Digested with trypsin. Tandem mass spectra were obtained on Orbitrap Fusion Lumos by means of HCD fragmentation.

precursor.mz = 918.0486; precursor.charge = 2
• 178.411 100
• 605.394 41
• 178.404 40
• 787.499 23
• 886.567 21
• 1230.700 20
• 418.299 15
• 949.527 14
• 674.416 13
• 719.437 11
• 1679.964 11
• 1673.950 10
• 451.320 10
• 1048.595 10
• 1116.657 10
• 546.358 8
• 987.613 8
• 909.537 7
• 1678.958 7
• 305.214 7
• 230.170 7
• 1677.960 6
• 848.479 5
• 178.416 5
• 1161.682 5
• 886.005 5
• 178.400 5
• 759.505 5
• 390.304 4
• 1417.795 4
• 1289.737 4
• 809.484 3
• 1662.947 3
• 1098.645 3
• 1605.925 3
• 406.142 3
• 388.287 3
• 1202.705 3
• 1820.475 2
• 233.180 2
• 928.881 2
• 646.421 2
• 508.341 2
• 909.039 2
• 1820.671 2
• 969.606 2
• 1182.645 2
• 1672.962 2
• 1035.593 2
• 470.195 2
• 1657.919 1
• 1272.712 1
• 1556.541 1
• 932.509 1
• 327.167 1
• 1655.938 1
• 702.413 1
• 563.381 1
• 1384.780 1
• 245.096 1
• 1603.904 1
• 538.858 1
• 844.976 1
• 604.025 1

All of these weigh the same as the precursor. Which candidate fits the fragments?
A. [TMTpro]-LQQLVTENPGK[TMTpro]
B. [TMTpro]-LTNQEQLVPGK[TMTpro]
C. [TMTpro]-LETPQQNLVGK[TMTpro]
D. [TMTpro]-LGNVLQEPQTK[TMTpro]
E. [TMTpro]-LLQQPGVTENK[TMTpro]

Option A. The counts of b and y ions that match are 19 for A, 8 for B, 5 for C, 4 for D and 6 for E.

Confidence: confident
Interpreted peaks: 305.21 [cleaved tag], 390.30 [a1], 418.30 [b1], 451.32 [y1], 508.34 [y2], 546.36 [b2], 605.39 [y3], 646.42 [a3], 674.42 [b3], 702.41 [y4-NH3], 719.44 [y4], 759.51 [a4], 787.50 [b4], 848.48 [y5], 886.57 [b5], 909.04 [precursor-H2O++], 909.54 [precursor-NH3++], 949.53 [y6], 969.61 [b6-H2O], 987.61 [b6], 1048.60 [y7], 1098.65 [b7-H2O], 1116.66 [b7], 1161.68 [y8], 1202.71 [a8], 1230.70 [b8], 1272.71 [y9-NH3], 1289.74 [y9], 1384.78 [b10], 1417.80 [y10]